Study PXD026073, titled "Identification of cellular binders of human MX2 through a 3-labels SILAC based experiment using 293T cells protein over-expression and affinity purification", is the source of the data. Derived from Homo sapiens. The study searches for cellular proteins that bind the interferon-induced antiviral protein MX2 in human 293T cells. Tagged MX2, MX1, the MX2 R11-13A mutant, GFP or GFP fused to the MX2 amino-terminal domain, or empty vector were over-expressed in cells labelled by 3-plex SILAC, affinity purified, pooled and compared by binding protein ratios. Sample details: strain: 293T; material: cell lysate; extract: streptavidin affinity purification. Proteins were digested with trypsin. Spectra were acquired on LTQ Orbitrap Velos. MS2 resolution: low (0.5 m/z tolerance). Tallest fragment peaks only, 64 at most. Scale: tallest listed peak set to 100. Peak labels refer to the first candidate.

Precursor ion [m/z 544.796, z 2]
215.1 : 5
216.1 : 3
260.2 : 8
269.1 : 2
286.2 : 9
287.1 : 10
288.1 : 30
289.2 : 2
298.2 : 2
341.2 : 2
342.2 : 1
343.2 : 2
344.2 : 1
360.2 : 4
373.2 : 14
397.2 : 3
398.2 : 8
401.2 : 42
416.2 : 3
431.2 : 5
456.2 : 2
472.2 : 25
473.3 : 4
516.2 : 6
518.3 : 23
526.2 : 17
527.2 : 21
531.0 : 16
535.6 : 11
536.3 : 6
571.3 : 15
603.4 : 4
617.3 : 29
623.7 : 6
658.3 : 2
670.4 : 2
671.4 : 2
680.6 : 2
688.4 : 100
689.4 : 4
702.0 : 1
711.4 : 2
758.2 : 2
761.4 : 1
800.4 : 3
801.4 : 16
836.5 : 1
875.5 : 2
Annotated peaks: 360.2: y3+ +ANR, 431.2: y4+ +A, 518.3: y5+ +S, 617.3: y6+ +V, 688.4: y7+ +A, 801.4: y8+ +I, 288.1: b2+ +[Delta:H(2)C(2)]-NF, 401.2: b3+ +I, 472.2: b4+ +A, 571.3: b5+ +V, 658.3: b6+ +S, 800.4: b8+ +AA, 343.2: y3-NH3+, 670.4: y7-H2O+, 711.4: b7-H2O+, 260.2: a2+, 373.2: a3+, 535.6: p-H2O++, 473.3: b4+ isotope, 689.4: y7+ isotope
Leading candidate: [Delta:H(2)C(2)]-NFIAVSAANR (good, 90%)
PTMs: an acetaldehyde adduct on the N-terminus
Bonds covered: 7 of 9
Organism: Homo sapiens
Precursor neutral mass: 1087.577 Da